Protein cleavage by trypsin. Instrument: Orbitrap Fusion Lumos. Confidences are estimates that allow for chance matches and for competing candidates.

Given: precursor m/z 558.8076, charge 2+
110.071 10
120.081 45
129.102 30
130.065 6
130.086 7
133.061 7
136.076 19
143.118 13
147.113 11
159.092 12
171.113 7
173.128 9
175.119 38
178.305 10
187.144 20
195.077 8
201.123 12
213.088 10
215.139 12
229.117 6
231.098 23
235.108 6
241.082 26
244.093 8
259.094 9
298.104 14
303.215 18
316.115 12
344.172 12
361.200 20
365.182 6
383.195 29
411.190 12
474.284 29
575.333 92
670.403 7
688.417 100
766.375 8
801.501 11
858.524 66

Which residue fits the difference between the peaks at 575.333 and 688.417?
The residue matching the gap of 113.084 is leucine or isoleucine (L/I), residue mass 113.084.

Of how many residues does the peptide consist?
It has 9 residues.

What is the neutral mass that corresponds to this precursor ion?
From (m/z − 1.00728) × 2 we get 1115.601 Da.

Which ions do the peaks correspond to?
  175.119 y1 +R
  361.200 y2 +W
  474.284 y3 +L
  575.333 y4 +T
  688.417 y5 +L
  801.501 y6 +I
  858.524 y7 +G
  259.094 b2 +EE
  316.115 b3 +G
  344.172 y2-NH3
  670.403 y5-H2O
  241.082 b2-H2O
  298.104 b3-H2O
  411.190 b4-H2O
  231.098 a2
  143.118 GI-CO internal
  171.113 GI internal
  187.144 LT-CO internal
  215.139 LT internal
  159.092 imm(W)

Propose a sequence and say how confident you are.
EEGILTLWR
Match probability: 99%

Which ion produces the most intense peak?
The peak at m/z 688.417 is the ion y5, which here means the last 5 residues (LTLWR), charge 1+.

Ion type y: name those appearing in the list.
y1, y2, y3, y4, y5, y6 and y7.